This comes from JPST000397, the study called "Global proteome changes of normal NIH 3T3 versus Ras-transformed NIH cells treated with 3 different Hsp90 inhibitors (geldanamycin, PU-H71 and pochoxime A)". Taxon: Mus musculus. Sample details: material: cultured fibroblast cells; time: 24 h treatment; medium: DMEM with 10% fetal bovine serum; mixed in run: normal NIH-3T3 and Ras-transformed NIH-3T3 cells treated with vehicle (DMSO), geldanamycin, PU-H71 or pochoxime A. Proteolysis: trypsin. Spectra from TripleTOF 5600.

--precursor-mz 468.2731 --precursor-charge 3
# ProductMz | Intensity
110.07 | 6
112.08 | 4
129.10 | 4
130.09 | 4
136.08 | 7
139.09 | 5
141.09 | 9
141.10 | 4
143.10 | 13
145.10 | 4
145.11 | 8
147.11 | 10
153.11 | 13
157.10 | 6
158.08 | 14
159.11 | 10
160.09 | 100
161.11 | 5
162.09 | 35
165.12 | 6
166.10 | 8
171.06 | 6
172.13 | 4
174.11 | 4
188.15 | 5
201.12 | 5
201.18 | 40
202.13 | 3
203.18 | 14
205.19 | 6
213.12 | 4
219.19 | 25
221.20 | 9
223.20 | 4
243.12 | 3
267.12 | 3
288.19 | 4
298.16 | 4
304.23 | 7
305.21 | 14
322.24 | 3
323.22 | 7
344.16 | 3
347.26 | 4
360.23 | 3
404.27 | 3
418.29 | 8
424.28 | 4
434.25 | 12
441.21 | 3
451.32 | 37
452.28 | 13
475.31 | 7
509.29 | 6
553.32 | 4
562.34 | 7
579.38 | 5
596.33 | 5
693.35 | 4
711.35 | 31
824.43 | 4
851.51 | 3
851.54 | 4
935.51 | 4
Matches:
- [iTRAQ8plex]-FGSDLQK[iTRAQ8plex]	98%
Modified residues: an iTRAQ 8-plex tag on the N-terminus and an iTRAQ 8-plex tag on K7; Chemical formula: C49[13C]14H103N15[15N]2O18; Share of listed intensity explained: 17%; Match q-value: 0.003; Taxon: Mus musculus
Fragment assignments:
424.28,a1
451.32,y1
452.28,b1
509.29,b2
562.34,y2-NH3
596.33,b3
711.35,b4
824.43,b5